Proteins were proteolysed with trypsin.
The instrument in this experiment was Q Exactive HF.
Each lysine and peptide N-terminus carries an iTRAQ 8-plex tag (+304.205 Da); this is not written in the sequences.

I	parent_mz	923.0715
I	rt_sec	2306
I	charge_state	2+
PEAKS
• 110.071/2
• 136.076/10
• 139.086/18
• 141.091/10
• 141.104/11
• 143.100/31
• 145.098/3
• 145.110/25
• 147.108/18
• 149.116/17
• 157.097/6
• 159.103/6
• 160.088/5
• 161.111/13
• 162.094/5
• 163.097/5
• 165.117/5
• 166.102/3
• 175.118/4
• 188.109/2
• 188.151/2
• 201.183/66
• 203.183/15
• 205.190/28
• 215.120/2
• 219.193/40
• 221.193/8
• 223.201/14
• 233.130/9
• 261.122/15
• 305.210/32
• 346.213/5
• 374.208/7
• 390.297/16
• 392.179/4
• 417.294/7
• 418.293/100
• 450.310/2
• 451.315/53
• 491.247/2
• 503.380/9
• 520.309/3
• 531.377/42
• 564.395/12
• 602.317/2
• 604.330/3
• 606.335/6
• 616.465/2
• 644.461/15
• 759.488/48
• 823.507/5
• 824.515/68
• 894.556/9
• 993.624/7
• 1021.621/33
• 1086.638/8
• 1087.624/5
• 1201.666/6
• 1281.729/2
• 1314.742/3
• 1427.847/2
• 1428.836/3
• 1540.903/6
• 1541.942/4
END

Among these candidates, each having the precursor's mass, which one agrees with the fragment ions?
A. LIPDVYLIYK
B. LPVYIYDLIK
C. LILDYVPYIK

C; LILDYVPYIK. Per candidate, the matched b and y ions number 5 for A, 5 for B and 13 for C.

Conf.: 99%
Annotation: 136.08 -> Y immonium, 261.12 -> internal PY, 305.21 -> cleaved tag, 374.21 -> internal PYI, 390.30 -> a1, 392.18 -> internal LDY, 418.29 -> b1, 451.32 -> y1, 491.25 -> internal LDYV, 503.38 -> a2, 531.38 -> b2, 564.40 -> y2, 616.47 -> a3, 644.46 -> b3, 759.49 -> b4, 824.52 -> y4, 993.62 -> a6, 1021.62 -> b6, 1086.64 -> y6, 1201.67 -> y7, 1281.73 -> b8, 1314.74 -> y8, 1427.85 -> y9